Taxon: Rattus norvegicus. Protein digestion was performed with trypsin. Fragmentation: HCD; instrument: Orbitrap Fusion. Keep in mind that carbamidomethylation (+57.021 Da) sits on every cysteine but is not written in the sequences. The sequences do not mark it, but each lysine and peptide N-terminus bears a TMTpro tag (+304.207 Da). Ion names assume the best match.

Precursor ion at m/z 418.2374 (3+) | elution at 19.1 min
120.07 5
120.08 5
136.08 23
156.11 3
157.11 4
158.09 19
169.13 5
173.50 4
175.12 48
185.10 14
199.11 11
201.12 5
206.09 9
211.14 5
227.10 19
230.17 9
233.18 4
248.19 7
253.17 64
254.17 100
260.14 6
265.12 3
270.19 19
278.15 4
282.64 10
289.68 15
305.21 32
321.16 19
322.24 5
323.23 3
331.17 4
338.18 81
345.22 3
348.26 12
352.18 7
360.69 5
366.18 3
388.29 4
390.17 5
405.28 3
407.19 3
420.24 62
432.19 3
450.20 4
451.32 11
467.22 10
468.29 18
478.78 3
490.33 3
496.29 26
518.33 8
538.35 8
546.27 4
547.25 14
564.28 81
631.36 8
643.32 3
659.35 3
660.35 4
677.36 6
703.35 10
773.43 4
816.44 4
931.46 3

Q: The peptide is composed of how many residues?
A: 7 residues.

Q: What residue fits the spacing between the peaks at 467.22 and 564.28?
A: The separation is 97.06, consistent with proline (P) at residue mass 97.05.

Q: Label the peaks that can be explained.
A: 175.12 y1, 338.18 y2, 467.22 y3, 564.28 y4, 282.64 y4++, 360.69 y5++, 420.24 b1, 345.22 b3++, 157.11 y1-H2O, 158.09 y1-NH3, 321.16 y2-NH3, 450.20 y3-NH3, 546.27 y4-H2O, 547.25 y4-NH3, 703.35 y5-NH3, 352.18 y5-NH3++, 816.44 y6-NH3, 199.11 int. PE-CO, 227.10 int. PE, 270.19 int. IR, 390.17 int. PEY, 496.29 int. IRPE, 136.08 imm. Y, 305.21 tag ion

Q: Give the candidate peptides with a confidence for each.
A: DIRPEYR, probability 0.99